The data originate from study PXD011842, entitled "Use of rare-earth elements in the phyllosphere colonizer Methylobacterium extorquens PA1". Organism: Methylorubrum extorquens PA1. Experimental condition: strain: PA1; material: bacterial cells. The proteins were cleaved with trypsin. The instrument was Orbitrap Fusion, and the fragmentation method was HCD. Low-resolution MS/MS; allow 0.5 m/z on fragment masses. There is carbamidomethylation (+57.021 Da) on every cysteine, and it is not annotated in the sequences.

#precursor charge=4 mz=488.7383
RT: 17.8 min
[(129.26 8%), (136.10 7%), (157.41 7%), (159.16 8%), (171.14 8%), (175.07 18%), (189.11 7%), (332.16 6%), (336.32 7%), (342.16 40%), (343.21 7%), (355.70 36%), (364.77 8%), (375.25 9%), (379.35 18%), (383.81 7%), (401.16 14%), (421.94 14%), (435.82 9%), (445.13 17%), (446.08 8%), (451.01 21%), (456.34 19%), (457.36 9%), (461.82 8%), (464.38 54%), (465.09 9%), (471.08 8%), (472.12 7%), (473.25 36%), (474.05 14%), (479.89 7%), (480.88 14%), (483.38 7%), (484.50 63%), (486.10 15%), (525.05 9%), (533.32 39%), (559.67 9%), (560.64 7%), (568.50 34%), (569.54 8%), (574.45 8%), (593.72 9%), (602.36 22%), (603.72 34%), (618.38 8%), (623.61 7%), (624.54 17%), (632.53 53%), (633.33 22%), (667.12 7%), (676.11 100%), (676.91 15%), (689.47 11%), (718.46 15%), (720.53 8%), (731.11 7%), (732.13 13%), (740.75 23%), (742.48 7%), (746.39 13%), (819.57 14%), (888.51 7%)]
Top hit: RGQMESGAAHYQTFGRR
Confidence in the match: almost certain
Mods: none; Formula: C81H126N30O25S; Precursor error: +0.5 ppm; Explained intensity: 59%; Observed mass: 1950.924 Da; Order not shown by the fragments: R1-Q3, Y11-R16
Peak assignments: 175.07 y1+, 464.38 y7++, 355.70 y8+++, 568.50 y9++, 379.35 y9+++, 603.72 y10++, 632.53 y11++, 421.94 y11+++, 676.11 y12++, 451.01 y12+++, 740.75 y13++, 342.16 b3+, 473.25 b4+, 602.36 b5+, 689.47 b6+, 888.51 b9+, 618.38 y5-H2O+, 435.82 b9-H2O++, 746.39 b7+ or y6-H2O+, 484.50 precursor-H2O++++, 136.10 imm Y, 474.05 b4+ isotope